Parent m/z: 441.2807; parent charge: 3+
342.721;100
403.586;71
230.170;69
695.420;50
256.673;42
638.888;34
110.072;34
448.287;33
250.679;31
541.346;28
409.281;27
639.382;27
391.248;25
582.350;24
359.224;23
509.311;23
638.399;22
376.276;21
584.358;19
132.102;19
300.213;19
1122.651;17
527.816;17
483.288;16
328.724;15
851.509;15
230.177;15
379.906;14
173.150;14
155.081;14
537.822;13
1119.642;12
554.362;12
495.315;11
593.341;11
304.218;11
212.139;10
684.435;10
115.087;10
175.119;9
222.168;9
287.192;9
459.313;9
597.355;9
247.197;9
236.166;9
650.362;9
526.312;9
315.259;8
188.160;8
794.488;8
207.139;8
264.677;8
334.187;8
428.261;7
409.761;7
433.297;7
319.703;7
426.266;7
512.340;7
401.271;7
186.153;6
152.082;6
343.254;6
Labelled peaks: {"y1": 376.276, "y2": 459.313, "y5": 684.435, "y5^2": 342.721, "y6^2": 391.248, "b1": 343.254, "b3": 541.346, "b4": 638.399, "y3-H2O": 512.340, "y3-H2O^2": 256.673, "a1": 315.259, "intact tag": 230.170}
Sequence: (+229.16)-ITPPPGAT(-18.01)K(+229.16)
ID confidence: 90%
Modified residues: a TMT 6/10/11-plex tag on the N-terminus, dehydration on T8 and a TMT 6/10/11-plex tag on K9; Formula: C56[13C]8H106N12[15N]2O15; Calculated monoisotopic mass: 1320.8171 Da; Precursor mass error: +2.4 ppm; Cleavages seen: 5 of 8; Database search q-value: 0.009; Source protein: Methenyltetrahydrofolate synthase domain-containing protein (MTHFSD, Q2M296); Protein positions: 99-107; Measured neutral mass: 1320.820 Da

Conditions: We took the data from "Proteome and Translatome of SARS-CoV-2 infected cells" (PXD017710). Species of origin: Homo sapiens. Experimental condition: run type: fraction series; material: cells; fraction: 7. Digestion enzyme: trypsin. Instrument: Q Exactive HF; fragmentation: HCD.